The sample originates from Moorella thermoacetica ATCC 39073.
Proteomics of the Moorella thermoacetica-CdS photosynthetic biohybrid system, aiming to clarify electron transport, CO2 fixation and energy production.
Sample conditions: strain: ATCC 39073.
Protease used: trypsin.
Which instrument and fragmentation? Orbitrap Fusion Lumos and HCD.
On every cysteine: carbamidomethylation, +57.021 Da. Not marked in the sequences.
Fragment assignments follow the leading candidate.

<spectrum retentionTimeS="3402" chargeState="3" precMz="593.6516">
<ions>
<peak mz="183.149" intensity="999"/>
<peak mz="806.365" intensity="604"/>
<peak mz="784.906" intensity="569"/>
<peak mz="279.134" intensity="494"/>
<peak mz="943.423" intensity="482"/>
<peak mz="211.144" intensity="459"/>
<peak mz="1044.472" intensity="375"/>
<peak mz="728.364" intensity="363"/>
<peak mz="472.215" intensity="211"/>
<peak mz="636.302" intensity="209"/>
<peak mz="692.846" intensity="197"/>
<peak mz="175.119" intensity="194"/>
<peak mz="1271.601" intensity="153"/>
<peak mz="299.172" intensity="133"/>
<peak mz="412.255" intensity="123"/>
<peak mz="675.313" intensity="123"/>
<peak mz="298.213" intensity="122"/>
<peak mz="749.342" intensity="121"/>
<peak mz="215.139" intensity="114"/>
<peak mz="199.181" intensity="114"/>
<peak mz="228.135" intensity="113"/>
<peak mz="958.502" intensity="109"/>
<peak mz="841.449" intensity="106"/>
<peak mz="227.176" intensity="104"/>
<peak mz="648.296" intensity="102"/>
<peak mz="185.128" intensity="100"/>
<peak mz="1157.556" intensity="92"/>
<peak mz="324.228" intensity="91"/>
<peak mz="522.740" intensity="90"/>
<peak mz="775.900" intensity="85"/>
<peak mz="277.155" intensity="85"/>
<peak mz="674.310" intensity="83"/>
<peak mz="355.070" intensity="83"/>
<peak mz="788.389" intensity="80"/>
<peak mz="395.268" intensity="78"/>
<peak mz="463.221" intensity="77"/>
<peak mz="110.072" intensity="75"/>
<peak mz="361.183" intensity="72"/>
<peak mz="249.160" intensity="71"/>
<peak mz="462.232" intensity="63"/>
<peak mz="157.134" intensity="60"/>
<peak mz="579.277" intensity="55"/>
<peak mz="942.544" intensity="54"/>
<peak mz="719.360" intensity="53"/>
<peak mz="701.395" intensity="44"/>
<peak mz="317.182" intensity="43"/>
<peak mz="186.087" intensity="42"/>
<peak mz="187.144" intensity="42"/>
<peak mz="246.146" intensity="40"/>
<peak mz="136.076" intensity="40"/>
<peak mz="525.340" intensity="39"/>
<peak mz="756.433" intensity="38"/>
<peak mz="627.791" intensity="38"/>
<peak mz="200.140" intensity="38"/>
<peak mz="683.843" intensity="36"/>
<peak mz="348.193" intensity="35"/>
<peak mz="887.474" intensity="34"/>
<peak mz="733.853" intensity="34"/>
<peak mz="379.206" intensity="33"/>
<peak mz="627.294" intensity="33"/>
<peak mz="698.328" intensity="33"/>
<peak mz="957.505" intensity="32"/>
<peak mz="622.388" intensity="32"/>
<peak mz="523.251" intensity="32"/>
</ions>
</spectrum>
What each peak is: 175.12: y1+, 361.18: y3+, 648.30: y6+, 749.34: y7+, 806.37: y8+, 943.42: y9+, 472.22: y9++, 1044.47: y10+, 522.74: y10++, 1157.56: y11+, 579.28: y11++, 1271.60: y12+, 636.30: y12++, 692.85: y13++, 728.36: y14++, 784.91: y15++, 841.45: y16++, 211.14: b2+, 324.23: b3+, 395.27: b4+, 622.39: b6+, 627.29: y12-H2O++, 627.79: y12-NH3++, 683.84: y13-H2O++, 719.36: y14-H2O++, 775.90: y15-H2O++, 183.15: a2+, 157.13: internal IA-CO, 185.13: internal IA, 187.14: internal LT-CO, 199.18: internal II-CO, 200.14: internal IN-CO, 215.14: internal LT, 227.18: internal II, 228.14: internal IN, 298.21: internal IIA, 299.17: internal AIN, 412.26: internal IAIN, 110.07: immonium H
Proposed sequence: PIIAINLTHGTGTEADR (confident, 99%)
Share of listed intensity explained: 79% | Termini: one end was not made by the enzyme